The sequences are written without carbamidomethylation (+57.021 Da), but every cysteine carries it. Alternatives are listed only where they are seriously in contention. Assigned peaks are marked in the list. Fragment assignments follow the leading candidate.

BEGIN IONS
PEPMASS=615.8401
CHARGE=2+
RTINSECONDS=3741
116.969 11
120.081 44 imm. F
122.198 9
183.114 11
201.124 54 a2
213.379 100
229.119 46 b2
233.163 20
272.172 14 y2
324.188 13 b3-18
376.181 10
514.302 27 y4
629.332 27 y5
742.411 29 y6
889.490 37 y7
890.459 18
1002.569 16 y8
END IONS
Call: EVIFLDELPR
Assignment confidence: confident, 99%
Modified residues: none | Chemical formula: C57H91N13O17 | Taxon: Mycobacterium tuberculosis | Observed mass: 1229.666 Da | Order not shown by the fragments: E1-V2, E7-L8, P9-R10

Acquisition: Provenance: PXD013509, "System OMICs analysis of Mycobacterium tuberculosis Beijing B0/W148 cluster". The sample was taken from Mycobacterium tuberculosis. The sample: material: cells; medium: Middlebrook 7H9 with OADC; extract: whole-cell lysate, in-gel trypsin digest. The protease used was trypsin. Acquisition instrument: Q Exactive.